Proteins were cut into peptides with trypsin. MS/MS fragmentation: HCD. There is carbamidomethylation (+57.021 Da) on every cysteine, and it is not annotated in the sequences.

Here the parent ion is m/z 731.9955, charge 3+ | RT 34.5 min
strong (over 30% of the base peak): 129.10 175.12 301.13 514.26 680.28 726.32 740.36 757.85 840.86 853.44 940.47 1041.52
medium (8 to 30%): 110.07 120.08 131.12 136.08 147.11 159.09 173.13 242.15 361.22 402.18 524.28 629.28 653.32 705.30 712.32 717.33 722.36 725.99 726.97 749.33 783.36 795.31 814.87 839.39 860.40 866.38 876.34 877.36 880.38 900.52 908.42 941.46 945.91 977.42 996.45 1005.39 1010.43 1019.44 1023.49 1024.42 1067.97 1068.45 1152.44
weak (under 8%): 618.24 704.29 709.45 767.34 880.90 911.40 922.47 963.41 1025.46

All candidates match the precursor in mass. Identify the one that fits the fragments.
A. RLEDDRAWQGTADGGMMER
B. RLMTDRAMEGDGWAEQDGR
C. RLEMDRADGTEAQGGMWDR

A, i.e. RLEDDRAWQGTADGGMMER.

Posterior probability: 0.99
Matched peaks: y1 +R (175.12), y6 (680.28), y7 +D (795.31), y10 +GTA (1024.42), y13^2 +AWQ (705.30), y14^2 +R (783.36), y15^2 +D (840.86), y18^2 +LED (1019.44), b4 (514.26), b5 +D (629.28), b13^2 (757.85), b15^2 +GG (814.87), b16^2 +M (880.38), b17^2 +M (945.91), b18^2 +E (1010.43), b7-NH3 (839.39), b8-NH3 (1025.46), b13-NH3^2 (749.33), precursor-H2O^3 (725.99), precursor-NH3^3 (726.32), imm. W (159.09)